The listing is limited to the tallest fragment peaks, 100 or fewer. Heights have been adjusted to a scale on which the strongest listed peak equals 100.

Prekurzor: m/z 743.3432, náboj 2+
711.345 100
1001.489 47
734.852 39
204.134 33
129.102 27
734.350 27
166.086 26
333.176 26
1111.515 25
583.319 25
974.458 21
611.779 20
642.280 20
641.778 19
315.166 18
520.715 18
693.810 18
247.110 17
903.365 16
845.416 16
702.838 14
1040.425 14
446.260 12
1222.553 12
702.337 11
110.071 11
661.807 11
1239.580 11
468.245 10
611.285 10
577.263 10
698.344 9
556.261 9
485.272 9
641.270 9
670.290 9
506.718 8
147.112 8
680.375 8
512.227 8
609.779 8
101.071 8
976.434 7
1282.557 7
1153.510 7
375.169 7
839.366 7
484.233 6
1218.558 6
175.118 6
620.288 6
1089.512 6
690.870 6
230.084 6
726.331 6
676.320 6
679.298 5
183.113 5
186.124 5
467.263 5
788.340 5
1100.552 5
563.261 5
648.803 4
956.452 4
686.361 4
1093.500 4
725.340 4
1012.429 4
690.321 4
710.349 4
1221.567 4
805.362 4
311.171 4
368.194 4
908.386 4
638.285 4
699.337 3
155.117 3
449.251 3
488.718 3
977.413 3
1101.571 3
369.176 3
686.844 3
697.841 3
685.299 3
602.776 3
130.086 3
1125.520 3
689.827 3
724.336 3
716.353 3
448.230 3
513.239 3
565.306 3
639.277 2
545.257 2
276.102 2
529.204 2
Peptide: VM(ox)QHEFDHLEGK (99%)
Calculated monoisotopic mass: 1484.6718 Da | Precursor mass error: +0.0 ppm | Cleavages seen: 11 of 11 | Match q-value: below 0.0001 | Source protein: Peptide deformylase (def, A0A139KYM2) | Position in protein: 137-148 | Precursor neutral mass: 1484.672 Da | Order taken from the database: none
Ion assignments:
ion	m/z
immonium Q	101.07
immonium H	110.07
y(1)-H2O	129.10
y(1)-NH3	130.09
y(1)	147.11
b(2)-CH4SO	183.11
y(2)-H2O	186.12
y(2)	204.13
b(2)	247.11
int M(ox)Q	276.10
b(3)-CH4SO	311.17
y(3)-H2O	315.17
y(3)	333.18
b(3)	375.17
y(4)	446.26
b(4)-CH4SO	448.23
a(4)	484.23
b(4)	512.23
b(8)²⁺	520.72
int HEFD	529.20
y(9)²⁺	556.26
y(5)-H2O	565.31
b(9)²⁺	577.26
y(5)	583.32
y(10)-H2O²⁺	611.29
y(10)-NH3²⁺	611.78
y(10)²⁺	620.29
b(5)	641.27
b(10)²⁺	641.78
b(10)²⁺ M+1	642.28
y(11)-CH4SO²⁺	661.81
b(11)²⁺	670.29
y(11)-NH3²⁺	685.30
y(11)²⁺	693.81
y(6)	698.34
p-CH4SO²⁺	711.35
b(6)-CH4SO	724.34
b(6)	788.34
b(7)-CH4SO	839.37
y(7)	845.42
b(7)	903.37
y(8)-H2O	956.45
y(8)	974.46
a(8)	1012.43
b(8)	1040.43
b(9)-CH4SO	1089.51
y(9)-H2O	1093.50
y(9)	1111.52
a(9)	1125.52
b(9)	1153.51
b(10)-CH4SO	1218.56
y(10)-H2O	1221.57
y(10)-NH3	1222.55
y(10)	1239.58
b(10)	1282.56

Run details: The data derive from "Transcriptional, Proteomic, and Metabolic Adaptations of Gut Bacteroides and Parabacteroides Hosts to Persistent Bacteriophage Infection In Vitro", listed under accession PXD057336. The peptides result from digestion with trypsin. Measured on Orbitrap Exploris 480 (HCD).